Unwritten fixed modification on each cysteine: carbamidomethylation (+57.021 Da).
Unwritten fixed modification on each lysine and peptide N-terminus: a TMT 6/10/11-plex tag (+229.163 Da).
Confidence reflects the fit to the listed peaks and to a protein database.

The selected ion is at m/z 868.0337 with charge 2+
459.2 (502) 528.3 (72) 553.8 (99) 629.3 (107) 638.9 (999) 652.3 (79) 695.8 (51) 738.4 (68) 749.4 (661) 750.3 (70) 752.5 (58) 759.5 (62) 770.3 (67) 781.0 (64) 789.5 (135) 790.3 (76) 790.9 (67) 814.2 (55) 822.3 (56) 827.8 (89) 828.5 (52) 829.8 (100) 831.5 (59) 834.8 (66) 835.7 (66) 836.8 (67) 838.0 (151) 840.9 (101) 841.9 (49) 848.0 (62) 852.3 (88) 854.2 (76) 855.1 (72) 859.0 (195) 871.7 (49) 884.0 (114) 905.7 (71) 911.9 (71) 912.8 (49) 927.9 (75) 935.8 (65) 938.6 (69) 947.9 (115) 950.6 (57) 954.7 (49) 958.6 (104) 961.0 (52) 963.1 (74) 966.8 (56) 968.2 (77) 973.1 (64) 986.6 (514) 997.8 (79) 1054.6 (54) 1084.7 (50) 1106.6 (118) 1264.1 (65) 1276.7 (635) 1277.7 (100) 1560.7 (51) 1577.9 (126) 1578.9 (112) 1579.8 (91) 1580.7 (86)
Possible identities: {"GGDGIKPPPIIGR": "almost certain"}
Mods: only the fixed ones; Theoretical neutral mass: 1734.0558 Da; Explained intensity: 51%; Backbone bonds with an ion: 5 of 12; Protein match: Obg-like ATPase 1 (OLA1, Q9NTK5); Position in protein: 6-18; Species: Homo sapiens; Measured neutral mass: 1734.053 Da
Peaks accounted for:
638.9  y10 2+
749.4  y7
1276.7  y10
986.6  b6
459.2  b3
859.0  parent-H2O 2+
1106.6  y8
629.3  b5
553.8  y8 2+
652.3  y6
750.3  y7 M+1
1560.7  b12

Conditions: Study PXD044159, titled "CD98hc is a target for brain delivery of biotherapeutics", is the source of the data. Taxonomy: Homo sapiens. Protease used: trypsin. How were the spectra acquired? On Orbitrap Fusion, using CID. Expect fragment mass errors of up to 0.5 m/z.